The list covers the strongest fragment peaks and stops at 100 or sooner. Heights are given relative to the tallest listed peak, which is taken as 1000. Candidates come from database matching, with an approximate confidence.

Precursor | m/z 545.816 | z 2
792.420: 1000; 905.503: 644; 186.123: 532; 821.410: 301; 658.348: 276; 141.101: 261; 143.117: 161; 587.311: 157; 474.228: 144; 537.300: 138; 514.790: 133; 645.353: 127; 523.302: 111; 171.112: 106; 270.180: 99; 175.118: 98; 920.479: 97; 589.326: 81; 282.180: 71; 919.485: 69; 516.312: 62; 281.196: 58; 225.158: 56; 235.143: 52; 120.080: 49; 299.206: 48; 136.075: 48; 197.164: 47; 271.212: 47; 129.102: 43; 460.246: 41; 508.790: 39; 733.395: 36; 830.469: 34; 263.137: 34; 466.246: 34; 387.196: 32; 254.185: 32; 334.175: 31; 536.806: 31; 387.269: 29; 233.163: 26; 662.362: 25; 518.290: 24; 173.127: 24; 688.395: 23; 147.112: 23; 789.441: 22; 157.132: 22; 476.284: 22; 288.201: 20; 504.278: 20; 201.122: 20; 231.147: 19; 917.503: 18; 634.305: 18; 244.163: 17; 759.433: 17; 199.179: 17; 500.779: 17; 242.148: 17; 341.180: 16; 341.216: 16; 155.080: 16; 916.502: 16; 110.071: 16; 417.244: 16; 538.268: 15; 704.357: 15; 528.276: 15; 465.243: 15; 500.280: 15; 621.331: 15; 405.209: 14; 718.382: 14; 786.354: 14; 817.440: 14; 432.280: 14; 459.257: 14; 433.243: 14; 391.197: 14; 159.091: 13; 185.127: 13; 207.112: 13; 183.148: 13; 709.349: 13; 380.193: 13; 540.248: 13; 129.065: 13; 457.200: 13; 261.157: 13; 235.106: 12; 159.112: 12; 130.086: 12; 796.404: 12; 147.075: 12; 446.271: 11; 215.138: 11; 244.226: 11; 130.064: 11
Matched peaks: y1 +R at 175.118, y3 +LV at 387.269, y4 +E at 516.312, y5 +E at 645.353, y6 +F at 792.420, y7 +L at 905.503, b2 +K[Carbamidomethyl]L at 299.206, b3 +F at 446.271, b5 +EE at 704.357, b6 +L at 817.440, b7 +V at 916.502, b2-H2O at 281.196, b2-NH3 at 282.180, a2 at 271.212, a6 at 789.441, p-H2O 2+ at 536.806, p-NH3 2+ at 537.300, immonium F at 120.080, b7 13C at 917.503
Proposed sequence: K[Carbamidomethyl]LFEELVR [uncertain, 60%]; else [Carbamidomethyl]-KLFEELVR [outside chance, 25%]
Protein match: Isoform M1 of Pyruvate kinase PKM (PKM, P14618-2); Position in protein: 393-400; Organism: Homo sapiens; Measured neutral mass: 1089.617 Da

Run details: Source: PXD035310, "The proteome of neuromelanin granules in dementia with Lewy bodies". Origin (species): Homo sapiens. Exploratory study of the proteome of neuromelanin granules and the surrounding substantia nigra tissue, isolated by laser microdissection from post-mortem brains of dementia with Lewy bodies cases and healthy controls. Global label-free data-dependent proteomics was validated by targeted parallel reaction monitoring. Laser microdissected neuromelanin granules or surrounding substantia nigra tissue; formic acid, sonication, DTT/iodoacetamide, trypsin digestion; nano LC C18 105 min gradient on Orbitrap Fusion Lumos, DDA with HCD or PRM; label-free quantification. Proteins were subjected to digestion with trypsin. Mass spectrometer Orbitrap Fusion Lumos, fragmentation HCD.